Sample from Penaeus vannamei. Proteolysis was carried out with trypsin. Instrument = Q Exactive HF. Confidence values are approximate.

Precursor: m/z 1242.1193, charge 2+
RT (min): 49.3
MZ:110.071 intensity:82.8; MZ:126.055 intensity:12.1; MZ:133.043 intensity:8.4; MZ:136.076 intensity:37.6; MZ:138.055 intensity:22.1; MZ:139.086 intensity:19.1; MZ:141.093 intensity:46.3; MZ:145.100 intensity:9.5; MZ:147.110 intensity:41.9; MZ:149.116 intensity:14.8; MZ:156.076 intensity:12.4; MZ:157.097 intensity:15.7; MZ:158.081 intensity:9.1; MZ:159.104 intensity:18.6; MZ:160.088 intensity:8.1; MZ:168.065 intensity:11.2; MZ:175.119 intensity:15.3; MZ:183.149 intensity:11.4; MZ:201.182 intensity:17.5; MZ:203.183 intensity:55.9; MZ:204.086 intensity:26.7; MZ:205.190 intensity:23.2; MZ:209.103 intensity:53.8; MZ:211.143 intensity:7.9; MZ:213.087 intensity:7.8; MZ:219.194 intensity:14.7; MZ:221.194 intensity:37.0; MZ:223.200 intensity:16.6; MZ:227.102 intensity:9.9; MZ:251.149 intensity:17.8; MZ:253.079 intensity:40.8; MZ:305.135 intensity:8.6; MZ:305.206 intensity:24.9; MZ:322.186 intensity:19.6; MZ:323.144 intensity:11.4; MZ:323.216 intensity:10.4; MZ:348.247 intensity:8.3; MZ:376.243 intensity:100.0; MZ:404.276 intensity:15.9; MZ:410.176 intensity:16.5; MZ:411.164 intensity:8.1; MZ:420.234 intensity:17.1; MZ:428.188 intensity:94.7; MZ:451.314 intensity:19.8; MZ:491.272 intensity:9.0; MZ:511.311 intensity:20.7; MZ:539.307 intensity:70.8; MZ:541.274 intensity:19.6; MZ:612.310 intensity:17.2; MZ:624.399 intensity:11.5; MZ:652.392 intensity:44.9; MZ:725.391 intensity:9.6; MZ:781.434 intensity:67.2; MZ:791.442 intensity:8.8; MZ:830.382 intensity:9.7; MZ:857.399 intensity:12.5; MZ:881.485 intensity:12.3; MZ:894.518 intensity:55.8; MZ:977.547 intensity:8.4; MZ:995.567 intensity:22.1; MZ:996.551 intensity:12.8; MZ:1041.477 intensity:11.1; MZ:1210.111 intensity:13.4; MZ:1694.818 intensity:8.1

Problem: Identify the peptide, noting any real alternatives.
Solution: (itraq8)-AYIEITTM(ox)EDDGVLAIHANS
Probability: 0.99

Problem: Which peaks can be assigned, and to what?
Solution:
110.071 → H immonium
136.076 → Y immonium
157.097 → internal-GV
209.103 → internal-HA
251.149 → internal-IH
322.186 → internal-AIH
323.144 → internal-HAN
376.243 → b1
410.176 → y4-H2O
411.164 → y4-NH3
428.188 → y4
511.311 → a2
539.307 → b2
541.274 → y5
612.310 → y6
624.399 → a3
652.392 → b3
725.391 → y7
781.434 → b4
881.485 → y9
894.518 → b5
977.547 → b6-H2O
995.567 → b6
1210.111 → prec-CH4SO++